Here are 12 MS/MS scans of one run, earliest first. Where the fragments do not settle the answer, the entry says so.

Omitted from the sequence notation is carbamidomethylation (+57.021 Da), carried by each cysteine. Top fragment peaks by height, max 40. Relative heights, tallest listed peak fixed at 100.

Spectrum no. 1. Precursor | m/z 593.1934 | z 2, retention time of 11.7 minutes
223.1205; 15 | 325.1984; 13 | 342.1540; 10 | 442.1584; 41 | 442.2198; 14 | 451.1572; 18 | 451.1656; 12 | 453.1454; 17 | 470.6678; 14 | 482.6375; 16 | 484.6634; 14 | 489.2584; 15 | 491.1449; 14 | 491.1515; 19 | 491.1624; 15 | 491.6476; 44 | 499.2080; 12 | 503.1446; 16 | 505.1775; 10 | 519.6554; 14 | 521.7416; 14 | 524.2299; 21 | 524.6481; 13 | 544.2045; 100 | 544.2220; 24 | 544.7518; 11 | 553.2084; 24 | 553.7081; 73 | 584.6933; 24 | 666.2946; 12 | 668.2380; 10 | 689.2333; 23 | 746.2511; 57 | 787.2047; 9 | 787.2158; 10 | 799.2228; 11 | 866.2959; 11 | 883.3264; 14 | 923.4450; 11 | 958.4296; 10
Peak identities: 342.1540: b3, 442.1584: y7-98(2+), 470.6678: y8-98(2+), 482.6375: y7-17(2+), 491.1449: y7(2+), 505.1775: y3, 519.6554: y8(2+), 544.2045: prec-98(2+), 689.2333: y5-98, 746.2511: y6-98, 787.2047: y5
Possible identities:
#1 FGHGS[+79.9663]DY[+79.9663]SR	very likely, 95%
Mass error: +2.8 ppm; Backbone bonds with an ion: 5 of 8; Taxon: Homo sapiens; Stretches of unproven order: S5-D6, Y7-R9

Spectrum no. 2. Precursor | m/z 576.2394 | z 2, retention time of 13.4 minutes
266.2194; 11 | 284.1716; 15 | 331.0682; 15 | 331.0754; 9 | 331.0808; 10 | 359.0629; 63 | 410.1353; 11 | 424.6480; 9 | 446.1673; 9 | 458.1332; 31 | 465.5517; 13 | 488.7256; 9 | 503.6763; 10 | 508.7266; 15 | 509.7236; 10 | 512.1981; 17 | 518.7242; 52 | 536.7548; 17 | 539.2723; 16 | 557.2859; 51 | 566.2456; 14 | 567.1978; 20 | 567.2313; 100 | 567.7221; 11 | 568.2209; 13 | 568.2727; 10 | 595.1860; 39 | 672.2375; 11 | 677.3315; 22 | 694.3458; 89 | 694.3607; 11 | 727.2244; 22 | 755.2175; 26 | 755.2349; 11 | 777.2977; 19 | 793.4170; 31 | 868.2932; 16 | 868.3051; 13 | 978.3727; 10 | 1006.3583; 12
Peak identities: 284.1716: y2, 331.0682: a2, 359.0629: b2, 458.1332: b3, 518.7242: y7(2+), 539.2723: y4-18, 557.2859: y4, 567.1978: a4, 567.2313: prec-18(2+), 567.7221: prec-17(2+), 568.2209: prec-17(2+)+i, 595.1860: b4, 694.3458: y5, 727.2244: a5, 755.2175: b5, 793.4170: y6, 868.3051: b6
Possible identities:
#1 DY[+79.9663]VHCLHK	near certain, 99%
Mass error: +1.0 ppm; Backbone bonds with an ion: 6 of 7; Taxon: Homo sapiens; Stretches of unproven order: H7-K8

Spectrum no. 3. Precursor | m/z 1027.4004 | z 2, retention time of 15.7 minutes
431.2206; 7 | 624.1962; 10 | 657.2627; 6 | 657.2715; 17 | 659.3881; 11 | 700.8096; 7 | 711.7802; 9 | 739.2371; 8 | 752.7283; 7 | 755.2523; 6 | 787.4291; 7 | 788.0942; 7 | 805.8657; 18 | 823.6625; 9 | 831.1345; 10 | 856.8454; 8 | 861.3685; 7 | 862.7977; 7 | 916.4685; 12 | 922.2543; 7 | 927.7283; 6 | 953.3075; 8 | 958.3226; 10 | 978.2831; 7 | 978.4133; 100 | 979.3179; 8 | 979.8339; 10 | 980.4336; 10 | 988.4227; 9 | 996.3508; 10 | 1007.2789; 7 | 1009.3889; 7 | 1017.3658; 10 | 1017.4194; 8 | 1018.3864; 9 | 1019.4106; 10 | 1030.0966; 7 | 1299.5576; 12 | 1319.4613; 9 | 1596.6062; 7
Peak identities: 657.2715: b6-98, 755.2523: b6, 787.4291: y7, 805.8657: y14-98(2+), 916.4685: y8, 953.3075: b8-18, 978.4133: prec-98(2+), 1018.3864: prec-18(2+), 1299.5576: y11
Possible identities:
#1 SEEIS[+79.9663]ESES[+79.9663]EETNAPKK	long shot, 25%
#2 S[+79.9663]EEISES[+79.9663]ESEETNAPKK	long shot, 25%
#3 S[+79.9663]EEISESES[+79.9663]EETNAPKK	long shot, 20%
#4 SEEIS[+79.9663]ES[+79.9663]ESEETNAPKK	long shot, 15%
Taxon: Homo sapiens

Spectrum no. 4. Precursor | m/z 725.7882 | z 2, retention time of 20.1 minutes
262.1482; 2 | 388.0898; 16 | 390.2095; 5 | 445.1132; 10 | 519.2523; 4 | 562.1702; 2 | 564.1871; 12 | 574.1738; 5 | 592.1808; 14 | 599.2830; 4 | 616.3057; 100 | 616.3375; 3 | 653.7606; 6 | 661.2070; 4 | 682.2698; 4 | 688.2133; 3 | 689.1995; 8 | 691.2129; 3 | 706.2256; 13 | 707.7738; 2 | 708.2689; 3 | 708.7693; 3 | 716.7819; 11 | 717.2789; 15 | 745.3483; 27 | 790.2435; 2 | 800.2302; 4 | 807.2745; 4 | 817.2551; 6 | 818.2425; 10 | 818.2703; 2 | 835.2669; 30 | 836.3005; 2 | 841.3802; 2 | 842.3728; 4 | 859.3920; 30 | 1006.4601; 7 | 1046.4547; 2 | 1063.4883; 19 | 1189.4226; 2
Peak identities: 262.1482: y2, 388.0898: b3, 390.2095: y3, 445.1132: b4, 519.2523: y4, 562.1702: internal Y[+79.9663]GFN, 564.1871: a5, 574.1738: b5-18, 592.1808: b5, 599.2830: y5-17, 616.3057: y5, 653.7606: y10(2+), 682.2698: y11(2+), 688.2133: b6-18, 689.1995: b6-17, 706.2256: b6, 716.7819: prec-18(2+), 717.2789: prec-17(2+), 745.3483: y6, 807.2745: a7, 817.2551: b7-18, 818.2425: b7-17, 835.2669: b7, 841.3802: y7-18, 842.3728: y7-17, 859.3920: y7, 1006.4601: y8, 1046.4547: y9-17, 1063.4883: y9, 1189.4226: b10
Possible identities:
#1 SGY[+79.9663]GFNEPEQSR	near certain, 99%
Mass error: +3.9 ppm; Backbone bonds with an ion: 10 of 11; Taxon: Homo sapiens; Stretches of unproven order: S11-R12

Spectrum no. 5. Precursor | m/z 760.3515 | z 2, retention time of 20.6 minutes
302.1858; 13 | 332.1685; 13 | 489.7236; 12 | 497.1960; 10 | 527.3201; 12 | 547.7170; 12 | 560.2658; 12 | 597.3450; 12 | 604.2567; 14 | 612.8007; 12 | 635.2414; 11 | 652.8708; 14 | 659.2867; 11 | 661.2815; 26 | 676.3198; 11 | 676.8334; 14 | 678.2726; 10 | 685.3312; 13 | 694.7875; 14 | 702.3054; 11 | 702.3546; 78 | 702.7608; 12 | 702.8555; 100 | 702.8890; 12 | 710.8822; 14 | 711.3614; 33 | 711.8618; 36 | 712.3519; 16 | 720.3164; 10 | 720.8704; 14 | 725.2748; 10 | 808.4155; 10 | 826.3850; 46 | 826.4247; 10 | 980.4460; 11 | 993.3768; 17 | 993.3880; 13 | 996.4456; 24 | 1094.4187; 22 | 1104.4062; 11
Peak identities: 497.1960: y9(2+), 527.3201: b5, 547.7170: y10(2+), 604.2567: y11(2+), 661.2815: y12(2+), 676.3198: b6-18, 702.3054: y13-17(2+), 711.3614: prec-98(2+), 711.8618: prec-98(2+)+i, 826.3850: y8, 993.3768: y9, 996.4456: y10-98, 1094.4187: y10
Possible identities:
#1 VVNITS[+79.9663]PGHDASSR	very likely, 90%
Mass error: +3.7 ppm; Backbone bonds with an ion: 5 of 13; Taxon: Homo sapiens; Stretches of unproven order: P7-R14

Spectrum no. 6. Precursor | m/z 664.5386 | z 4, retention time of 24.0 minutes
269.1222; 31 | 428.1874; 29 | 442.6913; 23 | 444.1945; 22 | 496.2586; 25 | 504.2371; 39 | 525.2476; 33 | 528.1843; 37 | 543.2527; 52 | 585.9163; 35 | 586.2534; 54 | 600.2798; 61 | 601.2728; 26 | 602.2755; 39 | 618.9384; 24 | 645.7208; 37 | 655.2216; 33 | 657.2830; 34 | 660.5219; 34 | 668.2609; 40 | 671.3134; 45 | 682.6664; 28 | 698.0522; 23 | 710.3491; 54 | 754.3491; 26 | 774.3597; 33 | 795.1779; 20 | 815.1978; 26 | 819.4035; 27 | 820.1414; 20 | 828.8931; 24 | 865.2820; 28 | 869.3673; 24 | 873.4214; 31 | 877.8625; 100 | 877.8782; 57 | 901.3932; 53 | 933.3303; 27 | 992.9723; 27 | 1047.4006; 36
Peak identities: 269.1222: b2-17, 442.6913: b9-17(2+), 444.1945: y3, 525.2476: b5-18, 543.2527: b5, 600.2798: b6, 671.3134: b7, 754.3491: b8-18, 869.3673: y13-17(2+), 877.8782: y13(2+), 901.3932: b9
Possible identities:
#1 REEGAGATEPEYYHY[+79.9663]IPPAHCK	long shot, 25%
#2 REEGAGATEPEYY[+79.9663]HYIPPAHCK	long shot, 20%
#3 REEGAGATEPEY[+79.9663]YHYIPPAHCK	long shot, 15%

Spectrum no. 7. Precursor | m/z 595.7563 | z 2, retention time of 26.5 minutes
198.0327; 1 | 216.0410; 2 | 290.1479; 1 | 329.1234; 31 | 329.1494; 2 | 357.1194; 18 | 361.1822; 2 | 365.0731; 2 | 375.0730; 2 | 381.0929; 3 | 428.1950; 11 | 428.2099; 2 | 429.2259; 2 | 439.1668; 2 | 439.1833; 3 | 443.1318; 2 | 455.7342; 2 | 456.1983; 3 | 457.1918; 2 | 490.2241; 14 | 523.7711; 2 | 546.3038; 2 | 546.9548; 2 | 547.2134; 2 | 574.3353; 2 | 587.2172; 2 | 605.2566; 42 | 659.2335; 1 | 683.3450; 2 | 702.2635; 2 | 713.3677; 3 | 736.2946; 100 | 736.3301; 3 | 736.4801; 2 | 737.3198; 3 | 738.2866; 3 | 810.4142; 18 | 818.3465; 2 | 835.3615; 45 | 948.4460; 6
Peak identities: 216.0410: a1, 290.1479: y2, 381.0929: b2, 713.3677: y5, 738.2866: b5, 810.4142: y6
Possible identities:
#1 Y[+79.9663]HPFLYDR	very likely, 90%
Mass error: +1.9 ppm; Backbone bonds with an ion: 4 of 7; Taxon: Homo sapiens; Stretches of unproven order: Y1-H2, F4-L5, D7-R8

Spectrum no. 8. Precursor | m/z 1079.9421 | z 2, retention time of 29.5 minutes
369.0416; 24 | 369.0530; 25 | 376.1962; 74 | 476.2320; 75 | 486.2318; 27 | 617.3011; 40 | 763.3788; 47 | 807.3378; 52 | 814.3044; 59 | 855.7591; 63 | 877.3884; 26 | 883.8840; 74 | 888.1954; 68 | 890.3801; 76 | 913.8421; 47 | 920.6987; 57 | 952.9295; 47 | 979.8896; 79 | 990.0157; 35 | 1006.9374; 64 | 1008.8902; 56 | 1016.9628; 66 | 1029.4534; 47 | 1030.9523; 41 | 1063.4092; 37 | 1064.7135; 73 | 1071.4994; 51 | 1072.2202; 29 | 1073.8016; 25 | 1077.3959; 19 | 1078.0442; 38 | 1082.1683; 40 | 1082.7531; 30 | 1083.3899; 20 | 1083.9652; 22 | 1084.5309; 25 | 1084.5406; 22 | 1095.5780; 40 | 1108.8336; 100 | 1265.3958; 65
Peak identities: 376.1962: y3, 617.3011: b5, 807.3378: y7-17, 1030.9523: prec-98(2+)
Possible identities:
#1 RFPTDYAS[+79.9663]TSEDEFGSNR	long shot, 25%
#2 RFPTDY[+79.9663]ASTSEDEFGSNR	long shot, 20%
#3 RFPTDYASTS[+79.9663]EDEFGSNR	long shot, 5%
#4 RFPTDYAST[+79.9663]SEDEFGSNR	long shot, 5%

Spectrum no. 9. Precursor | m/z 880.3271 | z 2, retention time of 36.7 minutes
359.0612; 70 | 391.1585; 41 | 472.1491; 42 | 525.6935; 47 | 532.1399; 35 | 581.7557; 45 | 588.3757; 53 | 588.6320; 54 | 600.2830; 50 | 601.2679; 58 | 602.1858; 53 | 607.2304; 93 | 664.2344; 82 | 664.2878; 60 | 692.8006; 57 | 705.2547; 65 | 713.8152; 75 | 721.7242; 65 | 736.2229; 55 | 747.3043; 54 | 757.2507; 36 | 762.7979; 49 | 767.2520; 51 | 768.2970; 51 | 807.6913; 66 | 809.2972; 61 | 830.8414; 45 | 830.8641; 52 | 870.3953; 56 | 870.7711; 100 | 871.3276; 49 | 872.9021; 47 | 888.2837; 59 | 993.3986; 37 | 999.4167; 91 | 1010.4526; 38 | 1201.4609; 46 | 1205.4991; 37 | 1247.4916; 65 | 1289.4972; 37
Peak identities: 359.0612: b2, 472.1491: b3, 607.2304: y5, 692.8006: y12-17(2+), 767.2520: y6, 871.3276: prec-18(2+), 993.3986: b8, 1201.4609: y10
Possible identities:
#1 DY[+79.9663]LSSSFLCSDDDR	very likely, 90%
Mass error: -2.7 ppm; Backbone bonds with an ion: 5 of 13; Taxon: Homo sapiens; Stretches of unproven order: D1-Y2, S5-L8, S10-R14

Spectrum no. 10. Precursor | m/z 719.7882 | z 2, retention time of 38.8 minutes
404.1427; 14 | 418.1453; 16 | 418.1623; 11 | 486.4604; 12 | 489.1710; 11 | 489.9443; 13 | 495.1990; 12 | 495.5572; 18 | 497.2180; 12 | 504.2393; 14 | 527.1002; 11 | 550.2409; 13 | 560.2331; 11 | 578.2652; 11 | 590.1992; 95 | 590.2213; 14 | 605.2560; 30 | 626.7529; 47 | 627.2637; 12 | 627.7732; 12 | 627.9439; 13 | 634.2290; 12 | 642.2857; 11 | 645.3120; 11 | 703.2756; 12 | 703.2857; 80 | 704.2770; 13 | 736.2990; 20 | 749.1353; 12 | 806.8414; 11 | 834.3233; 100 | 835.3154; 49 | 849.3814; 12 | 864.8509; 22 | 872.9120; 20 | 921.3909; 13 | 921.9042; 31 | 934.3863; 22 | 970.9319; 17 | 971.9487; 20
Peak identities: 418.1453: y2, 590.1992: y4, 605.2560: b6, 626.7529: y10(2+), 703.2857: y5, 736.2990: b7, 834.3233: y6, 849.3814: b8
Possible identities:
#1 GEFGDVMLGDY[+79.9663]R	very likely, 90%
Mass error: -1.2 ppm; Backbone bonds with an ion: 5 of 11; Taxon: Homo sapiens; Stretches of unproven order: G1-E2, F3-V6, G9-D10, Y11-R12

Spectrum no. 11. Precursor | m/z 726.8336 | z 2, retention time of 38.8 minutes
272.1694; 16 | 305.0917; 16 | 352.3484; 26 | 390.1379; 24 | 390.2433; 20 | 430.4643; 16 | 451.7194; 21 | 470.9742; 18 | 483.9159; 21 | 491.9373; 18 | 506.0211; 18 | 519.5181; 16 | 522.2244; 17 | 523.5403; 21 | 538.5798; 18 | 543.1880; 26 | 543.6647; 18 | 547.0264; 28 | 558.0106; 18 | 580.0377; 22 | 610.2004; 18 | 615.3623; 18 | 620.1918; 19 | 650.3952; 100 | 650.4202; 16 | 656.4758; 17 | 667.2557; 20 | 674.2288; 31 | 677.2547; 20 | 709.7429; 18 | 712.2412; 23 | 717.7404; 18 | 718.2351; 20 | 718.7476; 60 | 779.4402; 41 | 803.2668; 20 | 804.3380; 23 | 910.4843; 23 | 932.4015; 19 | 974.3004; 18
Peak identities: 272.1694: y2, 543.1880: b4, 650.3952: y6, 674.2288: b5, 779.4402: y7, 803.2668: b6, 910.4843: y8
Possible identities:
#1 Y[+79.9663]LGEMEPPALPR	very likely, 90%
Mass error: +0.4 ppm; Backbone bonds with an ion: 4 of 11; Taxon: Homo sapiens; Stretches of unproven order: Y1-E4, P7-L10, P11-R12

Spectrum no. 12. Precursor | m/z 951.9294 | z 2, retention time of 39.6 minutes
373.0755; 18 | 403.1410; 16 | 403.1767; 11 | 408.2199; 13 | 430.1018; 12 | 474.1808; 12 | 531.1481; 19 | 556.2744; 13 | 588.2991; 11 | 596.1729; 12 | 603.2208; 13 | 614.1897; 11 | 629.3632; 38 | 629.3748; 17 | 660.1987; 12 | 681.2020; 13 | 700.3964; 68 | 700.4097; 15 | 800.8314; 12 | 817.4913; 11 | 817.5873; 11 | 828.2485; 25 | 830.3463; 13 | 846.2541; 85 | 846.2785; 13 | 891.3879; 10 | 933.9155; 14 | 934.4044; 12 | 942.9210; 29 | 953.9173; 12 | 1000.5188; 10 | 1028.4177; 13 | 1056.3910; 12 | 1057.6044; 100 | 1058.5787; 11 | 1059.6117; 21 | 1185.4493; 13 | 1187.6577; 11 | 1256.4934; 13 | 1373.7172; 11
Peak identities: 373.0755: b2, 531.1481: b4, 629.3632: y7, 660.1987: b5, 700.3964: y8, 828.2485: b7-18, 846.2541: b7, 942.9210: prec-18(2+), 1056.3910: b9, 1057.6044: y11, 1185.4493: b10-18, 1256.4934: b11-18
Possible identities:
#1 EY[+79.9663]ASEGEPLFAGGSAIPK	very likely, 90%
Mass error: -0.3 ppm; Backbone bonds with an ion: 7 of 17; Taxon: Homo sapiens; Stretches of unproven order: E1-Y2, A3-S4, G6-E7, P8-L9, G12-K18

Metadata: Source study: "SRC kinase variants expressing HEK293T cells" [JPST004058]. Sample from Homo sapiens. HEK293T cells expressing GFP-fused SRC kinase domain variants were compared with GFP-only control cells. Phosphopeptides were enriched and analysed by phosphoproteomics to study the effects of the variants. Conditions of this sample: strain: HEK293T; material: cell lysate; extract: TiO2 phosphopeptide enrichment. For digestion, trypsin was used.